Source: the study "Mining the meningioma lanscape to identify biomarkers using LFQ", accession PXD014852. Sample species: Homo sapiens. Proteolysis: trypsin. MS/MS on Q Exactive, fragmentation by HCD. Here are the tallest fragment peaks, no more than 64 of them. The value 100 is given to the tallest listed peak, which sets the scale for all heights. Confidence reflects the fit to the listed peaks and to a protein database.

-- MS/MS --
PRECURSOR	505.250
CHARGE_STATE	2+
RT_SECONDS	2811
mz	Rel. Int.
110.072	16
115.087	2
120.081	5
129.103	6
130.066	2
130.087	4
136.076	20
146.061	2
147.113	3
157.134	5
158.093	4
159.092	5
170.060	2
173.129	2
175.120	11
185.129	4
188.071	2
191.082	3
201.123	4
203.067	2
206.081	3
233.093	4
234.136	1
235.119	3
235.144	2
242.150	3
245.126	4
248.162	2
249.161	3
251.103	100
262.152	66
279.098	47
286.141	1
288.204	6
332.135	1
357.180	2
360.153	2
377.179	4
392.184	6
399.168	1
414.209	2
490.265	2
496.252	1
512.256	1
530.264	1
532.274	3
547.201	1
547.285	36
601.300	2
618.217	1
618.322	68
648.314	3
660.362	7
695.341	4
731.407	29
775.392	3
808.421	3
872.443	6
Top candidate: DYIAGLDSR
Probability: 0.99
Runners-up: -
PTMs: none
Formula: C43H68N12O16
Monoisotopic mass: 1008.4876 Da
Bonds covered: 7 of 8
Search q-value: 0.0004
Protein: Adenine phosphoribosyltransferase (APRT, P07741)
Species: Homo sapiens
Order not fixed by the main ion series: D1-Y2
Annotated peaks: a2 at 251.103 | y6 at 618.322 | y2 at 262.152 | b2 at 279.098 | y5 at 547.285 | y7 at 731.407 | imm. Y at 136.076 | y1 at 175.120 | b3 at 392.184 | int(IA-CO) at 157.134 | y1-NH3 at 158.093 | y3 at 377.179 | int(IA) at 185.129 | y2-NH3 at 245.126 | int(IAG) at 242.150 | int(DS) at 203.067 | int(AGLD) at 357.180 | y3-NH3 at 360.153 | y4 at 490.265 | y6-NH3 at 601.300 | precursor-H2O 2+ at 496.252 | int(GLD) at 286.141